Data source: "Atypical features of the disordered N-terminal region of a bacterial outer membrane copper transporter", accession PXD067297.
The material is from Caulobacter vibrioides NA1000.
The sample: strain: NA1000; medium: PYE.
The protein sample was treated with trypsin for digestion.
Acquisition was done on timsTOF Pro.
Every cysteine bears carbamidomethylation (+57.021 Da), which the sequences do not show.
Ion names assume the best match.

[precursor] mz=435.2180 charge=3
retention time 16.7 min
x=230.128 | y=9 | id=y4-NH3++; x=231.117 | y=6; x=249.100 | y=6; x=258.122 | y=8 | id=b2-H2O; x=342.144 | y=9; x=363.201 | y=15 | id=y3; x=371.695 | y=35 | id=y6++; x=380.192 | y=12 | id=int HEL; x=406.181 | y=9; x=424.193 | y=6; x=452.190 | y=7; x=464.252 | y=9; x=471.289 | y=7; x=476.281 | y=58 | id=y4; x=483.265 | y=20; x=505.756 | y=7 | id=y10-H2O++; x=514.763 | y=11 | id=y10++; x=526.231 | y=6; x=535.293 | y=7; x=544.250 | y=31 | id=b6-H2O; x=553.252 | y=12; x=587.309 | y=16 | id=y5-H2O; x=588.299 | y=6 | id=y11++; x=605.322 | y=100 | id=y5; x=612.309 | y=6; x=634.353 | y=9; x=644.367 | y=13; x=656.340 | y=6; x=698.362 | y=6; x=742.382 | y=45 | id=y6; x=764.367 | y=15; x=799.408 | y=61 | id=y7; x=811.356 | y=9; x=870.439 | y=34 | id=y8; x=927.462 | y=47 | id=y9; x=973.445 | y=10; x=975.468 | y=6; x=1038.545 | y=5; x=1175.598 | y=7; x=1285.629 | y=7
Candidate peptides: {"QFTGAGHELTSR": "99%"}
Modified residues: none
Chemical formula: C55H86N18O19
Intensity explained: 71%
Source protein: TonB-dependent receptor (CCNA_00858, A0A0H3C6P3)
Protein positions: 318-329
Neutral mass: 1302.632 Da
Order taken from the database: T10-R12